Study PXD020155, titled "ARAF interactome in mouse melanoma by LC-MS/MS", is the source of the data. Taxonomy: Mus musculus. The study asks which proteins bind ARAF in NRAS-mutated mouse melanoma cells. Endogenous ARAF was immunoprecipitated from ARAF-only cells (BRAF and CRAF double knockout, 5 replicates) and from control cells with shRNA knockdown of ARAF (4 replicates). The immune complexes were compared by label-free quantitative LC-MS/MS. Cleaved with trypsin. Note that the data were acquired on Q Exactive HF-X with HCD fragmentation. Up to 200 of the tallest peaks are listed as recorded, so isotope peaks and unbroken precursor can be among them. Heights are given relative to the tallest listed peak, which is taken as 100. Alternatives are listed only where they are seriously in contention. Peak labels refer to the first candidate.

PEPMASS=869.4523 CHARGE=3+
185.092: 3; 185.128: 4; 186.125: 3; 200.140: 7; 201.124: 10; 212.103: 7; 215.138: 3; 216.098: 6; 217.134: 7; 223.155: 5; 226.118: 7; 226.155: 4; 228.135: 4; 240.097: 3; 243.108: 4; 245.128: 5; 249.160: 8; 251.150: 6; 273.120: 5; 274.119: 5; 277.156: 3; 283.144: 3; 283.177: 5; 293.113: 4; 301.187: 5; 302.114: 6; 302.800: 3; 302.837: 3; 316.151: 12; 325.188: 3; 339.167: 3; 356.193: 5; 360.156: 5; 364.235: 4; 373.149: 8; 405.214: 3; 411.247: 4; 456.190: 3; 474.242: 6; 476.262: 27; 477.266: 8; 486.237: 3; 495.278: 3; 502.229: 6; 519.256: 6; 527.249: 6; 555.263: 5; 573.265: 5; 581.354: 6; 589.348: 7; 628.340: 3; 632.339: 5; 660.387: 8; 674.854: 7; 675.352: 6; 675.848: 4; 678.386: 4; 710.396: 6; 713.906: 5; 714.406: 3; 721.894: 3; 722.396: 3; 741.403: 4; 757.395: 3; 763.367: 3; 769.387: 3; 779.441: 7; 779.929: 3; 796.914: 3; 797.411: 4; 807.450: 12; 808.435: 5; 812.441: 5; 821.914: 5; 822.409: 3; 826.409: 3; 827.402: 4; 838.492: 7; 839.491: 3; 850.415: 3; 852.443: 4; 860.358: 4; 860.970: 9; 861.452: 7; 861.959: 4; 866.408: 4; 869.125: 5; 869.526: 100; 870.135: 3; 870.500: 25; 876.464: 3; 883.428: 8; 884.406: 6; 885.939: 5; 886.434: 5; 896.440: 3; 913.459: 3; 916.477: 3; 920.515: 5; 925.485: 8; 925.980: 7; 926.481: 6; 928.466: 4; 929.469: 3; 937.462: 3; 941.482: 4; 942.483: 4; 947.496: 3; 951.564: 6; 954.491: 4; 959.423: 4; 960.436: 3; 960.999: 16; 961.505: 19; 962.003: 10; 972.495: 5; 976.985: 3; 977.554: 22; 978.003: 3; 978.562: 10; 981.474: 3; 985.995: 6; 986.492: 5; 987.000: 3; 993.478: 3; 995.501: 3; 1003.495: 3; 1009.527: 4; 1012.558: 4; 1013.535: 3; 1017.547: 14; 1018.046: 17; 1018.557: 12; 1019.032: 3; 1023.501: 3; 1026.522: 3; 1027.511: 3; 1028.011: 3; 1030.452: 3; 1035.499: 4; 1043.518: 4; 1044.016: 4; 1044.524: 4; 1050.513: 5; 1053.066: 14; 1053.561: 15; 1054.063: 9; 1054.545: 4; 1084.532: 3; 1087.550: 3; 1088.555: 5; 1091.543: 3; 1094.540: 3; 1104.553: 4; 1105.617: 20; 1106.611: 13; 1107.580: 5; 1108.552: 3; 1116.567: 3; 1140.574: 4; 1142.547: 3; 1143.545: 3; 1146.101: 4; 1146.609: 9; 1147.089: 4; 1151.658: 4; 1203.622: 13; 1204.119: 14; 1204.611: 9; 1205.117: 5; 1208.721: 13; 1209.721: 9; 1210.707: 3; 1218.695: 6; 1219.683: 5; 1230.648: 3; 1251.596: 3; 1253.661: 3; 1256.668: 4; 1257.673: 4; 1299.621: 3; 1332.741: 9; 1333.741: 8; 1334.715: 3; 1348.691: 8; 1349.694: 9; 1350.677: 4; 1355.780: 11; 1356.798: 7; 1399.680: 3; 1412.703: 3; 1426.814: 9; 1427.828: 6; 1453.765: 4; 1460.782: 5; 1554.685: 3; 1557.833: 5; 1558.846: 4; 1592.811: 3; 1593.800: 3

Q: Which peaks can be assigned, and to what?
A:
m/z 411.247: y3 +HVR
m/z 581.354: y5 +GI
m/z 710.396: y6 +E
m/z 838.492: y7 +K
m/z 951.564: y8 +L
m/z 1208.721: y11 +GSL
m/z 1355.780: y12 +F
m/z 678.386: y12^2+
m/z 1426.814: y13 +A
m/z 713.906: y13^2+
m/z 1557.833: y14 +M
m/z 779.441: y14^2+
m/z 860.970: y15^2+ +Y
m/z 925.485: y16^2+ +E
m/z 960.999: y17^2+ +A
m/z 1017.547: y18^2+ +L
m/z 1053.066: y19^2+ +A
m/z 1146.101: y20^2+ +W
m/z 1203.622: y21^2+ +D
m/z 201.124: b2 +TV
m/z 316.151: b3 +D
m/z 502.229: b4 +W
m/z 573.265: b5 +A
m/z 757.395: b7 +LA
m/z 852.443: y15-NH3^2+
m/z 916.477: y16-H2O^2+
m/z 555.263: b5-H2O
m/z 373.149: internal DWA
m/z 405.214: internal FGSL
m/z 486.237: internal DWAL
m/z 714.406: y13^2+ M+1
m/z 839.491: y7 M+1
m/z 925.980: y16^2+ M+1
m/z 926.481: y16^2+ M+2
m/z 961.505: y17^2+ M+1
m/z 962.003: y17^2+ M+2
m/z 1018.046: y18^2+ M+1
m/z 1053.561: y19^2+ M+1
m/z 1054.063: y19^2+ M+2
m/z 1146.609: y20^2+ M+1
m/z 1204.119: y21^2+ M+1
m/z 1204.611: y21^2+ M+2
m/z 1205.117: y21^2+ M+3
m/z 1209.721: y11 M+1
m/z 1427.828: y13 M+1
m/z 1558.846: y14 M+1

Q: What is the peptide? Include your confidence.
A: TVDWALAEYMAFGSLLKEGIHVR - confident

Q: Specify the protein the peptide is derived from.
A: 2-oxoglutarate dehydrogenase complex component E1 (Ogdh, Q60597), residues 650 to 672; number of other genes with the same peptide: 1.

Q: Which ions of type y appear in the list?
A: y3, y5, y6, y7, y8, y11, y12, y13, y14, y15, y16, y17, y18, y19, y20 and y21.

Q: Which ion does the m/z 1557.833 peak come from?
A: For m/z 1557.833, the assignment is y14: the last 14 residues (MAFGSLLKEGIHVR), charge 1+.

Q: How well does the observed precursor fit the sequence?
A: Computed m/z 869.4527, giving -0.5 ppm error.